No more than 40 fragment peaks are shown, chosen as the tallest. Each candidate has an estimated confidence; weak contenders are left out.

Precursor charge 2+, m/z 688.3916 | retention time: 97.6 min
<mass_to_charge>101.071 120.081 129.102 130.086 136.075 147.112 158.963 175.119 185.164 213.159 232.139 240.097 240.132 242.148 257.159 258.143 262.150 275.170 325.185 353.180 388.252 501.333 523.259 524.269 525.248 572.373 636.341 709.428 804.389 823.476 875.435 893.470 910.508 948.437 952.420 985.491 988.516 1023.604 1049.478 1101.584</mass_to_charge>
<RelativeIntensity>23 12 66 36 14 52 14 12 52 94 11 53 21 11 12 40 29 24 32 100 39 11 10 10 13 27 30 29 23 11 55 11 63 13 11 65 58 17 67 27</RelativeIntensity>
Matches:
  (pyro)-QQLLSNHAILQK, probability 0.99
Modified residues: cyclisation to pyroglutamate on the N-terminus | Formula: C61H102N18O18 | Bond coverage: 10 of 11 | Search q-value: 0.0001 | Organism: Saccharomyces cerevisiae
Identified fragments: {"101.07": "immonium Q", "129.10": "y1-H2O+", "130.09": "y1-NH3+", "147.11": "y1+", "240.10": "b2+", "242.15": "internal-QL", "257.16": "y2-H2O+", "258.14": "y2-NH3+", "275.17": "y2+", "325.19": "a3+", "353.18": "b3+", "388.25": "y3+", "501.33": "y4+", "572.37": "y5+", "709.43": "y6+", "804.39": "b7+", "823.48": "y7+", "875.44": "b8+", "893.47": "y8-NH3+", "910.51": "y8+", "988.52": "b9+", "1023.60": "y9+", "1101.58": "b10+"}

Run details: Taxonomy: Saccharomyces cerevisiae. Experimental condition: material: whole cell lysate, affinity pulldown eluate; medium: YPD; time: mid-exponential phase. The proteins underwent trypsin digestion. Acquired on Q Exactive.